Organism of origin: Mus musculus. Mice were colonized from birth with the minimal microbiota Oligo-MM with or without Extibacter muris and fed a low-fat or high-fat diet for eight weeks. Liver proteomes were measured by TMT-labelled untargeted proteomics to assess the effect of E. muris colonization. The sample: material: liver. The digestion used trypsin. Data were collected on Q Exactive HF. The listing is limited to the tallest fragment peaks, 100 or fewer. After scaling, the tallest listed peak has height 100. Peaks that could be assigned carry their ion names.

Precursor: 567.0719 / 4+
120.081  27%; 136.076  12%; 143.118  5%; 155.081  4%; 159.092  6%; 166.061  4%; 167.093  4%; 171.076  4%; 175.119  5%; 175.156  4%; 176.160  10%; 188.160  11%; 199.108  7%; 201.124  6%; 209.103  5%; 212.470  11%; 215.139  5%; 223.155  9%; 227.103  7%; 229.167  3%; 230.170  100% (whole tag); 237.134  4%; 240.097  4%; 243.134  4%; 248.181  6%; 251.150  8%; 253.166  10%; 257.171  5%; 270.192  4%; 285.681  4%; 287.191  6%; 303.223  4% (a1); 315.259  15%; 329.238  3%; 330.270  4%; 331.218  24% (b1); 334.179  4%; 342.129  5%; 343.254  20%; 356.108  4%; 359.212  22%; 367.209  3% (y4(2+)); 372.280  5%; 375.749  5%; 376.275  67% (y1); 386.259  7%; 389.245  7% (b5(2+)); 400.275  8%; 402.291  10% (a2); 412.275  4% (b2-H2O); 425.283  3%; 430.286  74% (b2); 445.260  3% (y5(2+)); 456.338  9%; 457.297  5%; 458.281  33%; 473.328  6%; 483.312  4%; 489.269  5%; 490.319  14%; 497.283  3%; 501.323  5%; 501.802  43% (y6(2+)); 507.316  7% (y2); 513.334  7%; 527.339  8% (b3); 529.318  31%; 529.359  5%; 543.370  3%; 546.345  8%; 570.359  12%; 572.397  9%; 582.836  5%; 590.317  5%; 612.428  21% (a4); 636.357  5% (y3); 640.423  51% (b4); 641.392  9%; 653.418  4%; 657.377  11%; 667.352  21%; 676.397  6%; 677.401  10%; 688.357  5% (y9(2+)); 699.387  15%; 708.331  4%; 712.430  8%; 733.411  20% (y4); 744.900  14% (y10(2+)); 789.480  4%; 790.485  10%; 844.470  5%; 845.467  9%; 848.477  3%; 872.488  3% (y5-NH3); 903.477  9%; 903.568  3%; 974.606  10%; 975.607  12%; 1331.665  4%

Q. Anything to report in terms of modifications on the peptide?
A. Yes, namely a TMT 6/10/11-plex tag on the N-terminus and a TMT 6/10/11-plex tag on K15.

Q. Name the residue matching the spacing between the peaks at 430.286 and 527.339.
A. The spacing of 97.053 matches proline (P), whose residue mass is 97.053.

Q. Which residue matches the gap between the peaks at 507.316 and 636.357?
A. It works out to 129.041, which fits glutamate (E) (residue mass 129.043).

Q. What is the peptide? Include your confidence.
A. {"(tmt)-TVPLHLEEDIRPEMK(tmt)": 0.99}

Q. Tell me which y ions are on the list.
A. y1, y2, y3, y4, y5, y6, y9 and y10.

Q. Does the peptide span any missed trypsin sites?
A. Count: 0.

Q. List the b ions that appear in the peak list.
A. b1, b2, b3, b4 and b5.

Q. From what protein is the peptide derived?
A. Acyl-CoA desaturase 1 (Scd1, P13516), residues 33 to 47.